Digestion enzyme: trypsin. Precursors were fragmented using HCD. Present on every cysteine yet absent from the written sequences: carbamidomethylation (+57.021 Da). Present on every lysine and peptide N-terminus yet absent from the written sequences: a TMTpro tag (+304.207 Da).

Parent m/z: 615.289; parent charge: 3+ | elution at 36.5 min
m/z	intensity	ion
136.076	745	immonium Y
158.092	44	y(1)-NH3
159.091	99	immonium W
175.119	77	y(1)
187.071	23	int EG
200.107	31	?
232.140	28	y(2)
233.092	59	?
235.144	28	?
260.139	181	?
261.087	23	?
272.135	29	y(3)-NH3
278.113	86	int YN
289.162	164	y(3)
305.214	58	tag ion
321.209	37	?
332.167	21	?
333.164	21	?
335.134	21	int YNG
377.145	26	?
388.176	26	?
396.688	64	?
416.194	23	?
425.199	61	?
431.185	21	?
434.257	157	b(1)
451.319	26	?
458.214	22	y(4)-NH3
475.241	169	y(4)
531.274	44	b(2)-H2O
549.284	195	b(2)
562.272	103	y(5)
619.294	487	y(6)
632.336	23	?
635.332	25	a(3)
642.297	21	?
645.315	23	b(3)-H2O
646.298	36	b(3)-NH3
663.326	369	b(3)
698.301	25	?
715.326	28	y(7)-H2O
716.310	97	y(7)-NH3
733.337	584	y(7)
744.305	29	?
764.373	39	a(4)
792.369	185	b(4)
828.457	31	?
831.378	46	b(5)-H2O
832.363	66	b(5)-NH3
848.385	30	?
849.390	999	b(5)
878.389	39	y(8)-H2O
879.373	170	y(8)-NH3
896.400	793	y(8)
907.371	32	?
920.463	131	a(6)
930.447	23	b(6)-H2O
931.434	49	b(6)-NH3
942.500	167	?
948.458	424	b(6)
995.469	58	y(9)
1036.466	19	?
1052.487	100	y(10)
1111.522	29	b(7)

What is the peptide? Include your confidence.
EDNEGVYNGSWGGR - high

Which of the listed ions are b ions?
b1, b2, b3, b4, b5, b6 and b7.

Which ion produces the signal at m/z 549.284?
That's b(2) at m/z 549.284, in other words the first 2 residues (ED), charge 1+.

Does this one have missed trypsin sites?
No missed cleavages.

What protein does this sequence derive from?
Alpha-aminoadipic semialdehyde dehydrogenase (Aldh7a1, Q9DBF1), residues 49 to 62.